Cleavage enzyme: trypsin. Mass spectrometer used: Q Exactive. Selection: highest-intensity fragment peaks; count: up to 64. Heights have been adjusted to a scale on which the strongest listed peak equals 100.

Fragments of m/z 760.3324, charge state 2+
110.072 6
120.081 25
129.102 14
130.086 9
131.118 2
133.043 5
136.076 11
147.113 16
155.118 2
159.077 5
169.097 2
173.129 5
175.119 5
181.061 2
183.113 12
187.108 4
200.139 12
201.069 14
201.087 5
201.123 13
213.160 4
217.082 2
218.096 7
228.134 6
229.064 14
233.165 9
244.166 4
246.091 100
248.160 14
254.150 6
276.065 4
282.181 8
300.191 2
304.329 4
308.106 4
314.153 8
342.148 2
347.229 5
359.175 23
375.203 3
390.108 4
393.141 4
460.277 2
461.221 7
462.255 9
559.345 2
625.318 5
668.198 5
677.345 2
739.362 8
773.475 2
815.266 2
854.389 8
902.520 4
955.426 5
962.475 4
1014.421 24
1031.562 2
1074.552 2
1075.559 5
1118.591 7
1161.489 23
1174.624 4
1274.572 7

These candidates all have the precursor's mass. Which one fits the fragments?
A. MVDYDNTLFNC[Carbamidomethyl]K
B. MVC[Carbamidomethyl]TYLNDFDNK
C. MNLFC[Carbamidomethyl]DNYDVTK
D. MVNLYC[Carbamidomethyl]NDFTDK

It is C, MNLFC[Carbamidomethyl]DNYDVTK.

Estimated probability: 0.99
Peak annotations: 120.08 imm(F), 129.10 y1-H2O, 130.09 y1-NH3, 133.04 imm(C(cam)), 136.08 imm(Y), 147.11 y1, 173.13 int. VT-CO, 183.11 int. VT-H2O, 200.14 int. NL-CO, 201.12 int. VT, 218.10 a2, 228.13 int. NL, 229.06 b2-NH3, 246.09 b2, 248.16 y2, 276.07 int. C[Carbamidomethyl]D, 308.11 int. FC[Carbamidomethyl], 342.15 b3-NH3, 347.23 y3, 359.18 b3, 375.20 int. NLF, 390.11 int. C[Carbamidomethyl]DN, 393.14 int. DNY, 462.26 y4, 625.32 y5, 739.36 y6, 854.39 y7, 1014.42 y8, 1161.49 y9, 1274.57 y10